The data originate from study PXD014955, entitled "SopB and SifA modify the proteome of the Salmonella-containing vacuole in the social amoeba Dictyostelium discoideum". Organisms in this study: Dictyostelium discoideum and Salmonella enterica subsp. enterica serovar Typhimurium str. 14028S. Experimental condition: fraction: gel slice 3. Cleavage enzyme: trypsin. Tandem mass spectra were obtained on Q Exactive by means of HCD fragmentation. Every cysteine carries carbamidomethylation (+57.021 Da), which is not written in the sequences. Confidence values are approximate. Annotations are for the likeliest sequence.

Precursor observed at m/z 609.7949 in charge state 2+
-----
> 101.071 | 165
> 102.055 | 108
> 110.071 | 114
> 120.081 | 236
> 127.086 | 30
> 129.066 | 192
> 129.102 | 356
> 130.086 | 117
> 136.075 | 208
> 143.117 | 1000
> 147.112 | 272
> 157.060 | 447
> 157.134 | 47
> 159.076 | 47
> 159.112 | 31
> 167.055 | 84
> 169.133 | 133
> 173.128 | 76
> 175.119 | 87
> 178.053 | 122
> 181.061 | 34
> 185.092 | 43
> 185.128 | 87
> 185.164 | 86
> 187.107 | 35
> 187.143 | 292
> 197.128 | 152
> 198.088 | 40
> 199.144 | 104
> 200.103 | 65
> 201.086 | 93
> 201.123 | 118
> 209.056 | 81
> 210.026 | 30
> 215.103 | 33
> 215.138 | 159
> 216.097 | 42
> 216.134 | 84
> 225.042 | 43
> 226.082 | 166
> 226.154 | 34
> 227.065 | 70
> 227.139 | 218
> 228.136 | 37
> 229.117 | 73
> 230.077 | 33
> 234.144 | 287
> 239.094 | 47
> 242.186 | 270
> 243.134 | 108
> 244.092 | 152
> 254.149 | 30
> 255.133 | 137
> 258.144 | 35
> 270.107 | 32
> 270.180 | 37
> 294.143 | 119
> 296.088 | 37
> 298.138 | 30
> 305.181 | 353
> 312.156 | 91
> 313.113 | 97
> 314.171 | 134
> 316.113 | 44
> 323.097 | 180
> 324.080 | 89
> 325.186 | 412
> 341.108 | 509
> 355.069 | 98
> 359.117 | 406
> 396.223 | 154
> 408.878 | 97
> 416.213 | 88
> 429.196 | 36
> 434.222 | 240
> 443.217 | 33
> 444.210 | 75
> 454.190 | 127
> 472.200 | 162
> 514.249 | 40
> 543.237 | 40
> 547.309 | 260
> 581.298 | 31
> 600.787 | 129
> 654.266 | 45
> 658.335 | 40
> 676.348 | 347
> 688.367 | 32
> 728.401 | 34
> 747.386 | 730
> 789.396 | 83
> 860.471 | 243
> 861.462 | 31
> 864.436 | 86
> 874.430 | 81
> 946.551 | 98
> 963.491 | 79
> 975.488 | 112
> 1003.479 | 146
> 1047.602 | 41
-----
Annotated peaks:
147.112	y1 +K
234.144	y2 +S
305.181	y3 +A
434.222	y4 +E
547.309	y5 +I
676.348	y6 +E
747.386	y7 +A
860.471	y8 +L
975.488	y9 +D
157.060	b1 +[Formyl]-Q
244.092	b2 +S
359.117	b3 +D
472.200	b4 +L
543.237	b5 +A
129.102	y1-H2O
130.086	y1-NH3
216.134	y2-H2O
416.213	y4-H2O
658.335	y6-H2O
226.082	b2-H2O
227.065	b2-NH3
341.108	b3-H2O
454.190	b4-H2O
654.266	b6-H2O
129.066	a1
216.097	a2
444.210	a4
600.787	prec-H2O 2+
157.134	int(LA-CO)
159.076	int(AS)
185.128	int(LA)
201.086	int(AE)
201.123	int(DL-CO)
215.138	int(EI-CO)
229.117	int(DL)
243.134	int(EI)
314.171	int(LAE)
429.196	int(DLAE)
101.071	imm(Q)
102.055	imm(E)
Proposed peptide: [Formyl]-QSDLAEIEASK
Match confidence: 0.85
Formula: C50H83N13O22; Backbone bonds with an ion: 10 of 10; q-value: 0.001